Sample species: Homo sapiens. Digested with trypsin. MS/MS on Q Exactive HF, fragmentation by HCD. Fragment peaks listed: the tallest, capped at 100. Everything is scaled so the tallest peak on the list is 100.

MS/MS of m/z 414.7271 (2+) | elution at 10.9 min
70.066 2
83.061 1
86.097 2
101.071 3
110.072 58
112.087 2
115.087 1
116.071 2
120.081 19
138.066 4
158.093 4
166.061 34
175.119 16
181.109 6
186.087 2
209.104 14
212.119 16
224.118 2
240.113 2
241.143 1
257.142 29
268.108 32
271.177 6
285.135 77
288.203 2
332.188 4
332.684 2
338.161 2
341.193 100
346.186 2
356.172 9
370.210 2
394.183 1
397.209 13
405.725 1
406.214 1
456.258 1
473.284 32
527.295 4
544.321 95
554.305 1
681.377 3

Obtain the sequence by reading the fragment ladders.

The neutral mass of the precursor (m/z 414.7271, 2+) is 827.440 Da.

Reading the y ions from the C-terminus, with water plus a proton (19.018) as the start:
y1 175.119: +156.101 = R
y2 288.203: +113.084 = L/I
y4 473.284: +185.081 = perhaps A + N, or G + Q (order unknown)
y5 544.321: +71.037 = A
y6 681.377: +137.056 = H
Going from the last y ion to the whole peptide (MH+): 147.07 = F

For the b series, read from the N-terminus and start from a proton (1.007):
b2 285.135: +284.128 = perhaps F + H (order unknown)
b3 356.172: +71.037 = A

From these steps alone: FHA<185.081>LR. L is written for L/I.

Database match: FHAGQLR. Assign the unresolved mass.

The gap of 185.081 is GQ, calculated 185.080.
Its calculated mass is 827.440 Da, and the precursor gives 827.440.

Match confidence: confident
Matched peaks: y1+ at 175.119; y2+ at 288.203; y4+ at 473.284; y5+ at 544.321; y6+ at 681.377; y6++ at 341.193; b2+ at 285.135; b3+ at 356.172; y1-NH3+ at 158.093; y2-NH3+ at 271.177; y4-NH3+ at 456.258; y5-NH3+ at 527.295; b3-H2O+ at 338.161; a2+ at 257.142; p-H2O++ at 405.725; p-NH3++ at 406.214; int. HA-CO at 181.109; int. GQ at 186.087; int. HA at 209.104; int. AGQL at 370.210; int. HAGQ at 394.183; imm(L/I) at 86.097; imm(Q) at 101.071; imm(H) at 110.072; imm(R-NH3) at 112.087; imm(F) at 120.081